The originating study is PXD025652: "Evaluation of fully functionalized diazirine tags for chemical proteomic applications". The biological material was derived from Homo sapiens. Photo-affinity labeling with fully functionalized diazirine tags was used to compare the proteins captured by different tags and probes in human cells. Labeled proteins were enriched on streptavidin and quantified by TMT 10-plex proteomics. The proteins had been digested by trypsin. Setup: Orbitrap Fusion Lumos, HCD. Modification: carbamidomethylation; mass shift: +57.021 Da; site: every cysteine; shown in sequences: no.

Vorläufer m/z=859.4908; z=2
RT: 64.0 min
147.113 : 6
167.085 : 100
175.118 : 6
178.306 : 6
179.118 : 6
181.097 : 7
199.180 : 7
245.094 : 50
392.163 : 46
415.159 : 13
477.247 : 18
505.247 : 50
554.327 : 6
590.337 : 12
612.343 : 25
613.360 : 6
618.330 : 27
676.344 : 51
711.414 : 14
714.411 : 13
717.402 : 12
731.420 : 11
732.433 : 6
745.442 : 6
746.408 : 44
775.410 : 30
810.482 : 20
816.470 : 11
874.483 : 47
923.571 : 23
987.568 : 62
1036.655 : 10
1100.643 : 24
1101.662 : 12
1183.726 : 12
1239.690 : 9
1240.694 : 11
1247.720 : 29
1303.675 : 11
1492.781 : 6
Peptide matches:
#1 LLPM[Oxidation]FIIVVPGM[Oxidation]ISR (0.98)
Modified residues: oxidation on M4 and oxidation on M12 | Monoisotopic mass: 1716.9671 Da | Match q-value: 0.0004 | From protein: Sodium/myo-inositol cotransporter (SLC5A3, P53794) | Position in protein: 307-321 | Protein's organism: Homo sapiens
What each peak is:
* 175.12 = y1
* 199.18 = a2
* 245.09 = int. PM[Oxidation]
* 392.16 = int. PM[Oxidation]F
* 505.25 = y4-NH3
* 590.34 = a5
* 612.34 = y6-CH4SO
* 618.33 = b5
* 676.34 = y6
* 711.41 = y7-CH4SO
* 714.41 = y13-CH4SO++
* 717.40 = int. PM[Oxidation]FIIV
* 731.42 = b6
* 746.41 = y13++
* 775.41 = y7
* 810.48 = y8-CH4SO
* 874.48 = y8
* 923.57 = y9-CH4SO
* 987.57 = y9
* 1036.66 = y10-CH4SO
* 1100.64 = y10
* 1183.73 = y11-CH4SO
* 1247.72 = y11